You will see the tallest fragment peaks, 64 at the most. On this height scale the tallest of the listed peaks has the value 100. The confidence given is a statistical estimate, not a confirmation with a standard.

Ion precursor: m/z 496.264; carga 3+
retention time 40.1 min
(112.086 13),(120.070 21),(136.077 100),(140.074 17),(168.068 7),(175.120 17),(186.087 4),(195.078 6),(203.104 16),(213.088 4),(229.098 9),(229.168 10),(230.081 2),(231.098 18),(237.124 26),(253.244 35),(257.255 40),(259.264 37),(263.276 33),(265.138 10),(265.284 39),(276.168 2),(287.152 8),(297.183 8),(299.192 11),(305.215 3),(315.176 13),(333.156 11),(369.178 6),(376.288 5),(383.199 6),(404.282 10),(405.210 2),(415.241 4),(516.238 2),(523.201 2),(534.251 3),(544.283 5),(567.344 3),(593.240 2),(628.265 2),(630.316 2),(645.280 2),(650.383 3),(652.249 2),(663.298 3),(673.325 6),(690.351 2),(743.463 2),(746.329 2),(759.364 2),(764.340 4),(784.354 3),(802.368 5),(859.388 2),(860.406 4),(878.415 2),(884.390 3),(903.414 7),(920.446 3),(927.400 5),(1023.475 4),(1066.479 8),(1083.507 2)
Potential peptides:
#1 (+304.21)-VYTEEETRR (prob. 0.99)
Calculated mass: 1485.7748 Da; Order not fixed by the main ion series: T3-E4, E5-R8
Peaks accounted for: 136.077: immonium Y; 175.120: y(1); 112.086: immonium R-17; 404.282: b(1); 1066.479: y(8)-17; 903.414: y(7)-17; 673.325: y(5)-17; 802.368: y(6)-17; 376.288: a(1); 544.283: y(4)-17; 415.241: y(3)-17; 305.215: whole tag; 567.344: b(2); 920.446: y(7); 650.383: b(3)-18; 1083.507: y(8); 523.201: int. YTEE; 690.351: y(5); 516.238: int. EETR

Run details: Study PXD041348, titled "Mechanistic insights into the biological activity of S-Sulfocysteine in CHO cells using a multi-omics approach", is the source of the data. The biological material was derived from Cricetulus griseus. Experimental condition: run type: fraction series; strain: CHO-K1 GS; material: cells; extract: tryptic peptides, high pH reversed-phase fraction; fraction: fraction 1. Proteolysis: trypsin. Analysis was carried out on timsTOF Pro.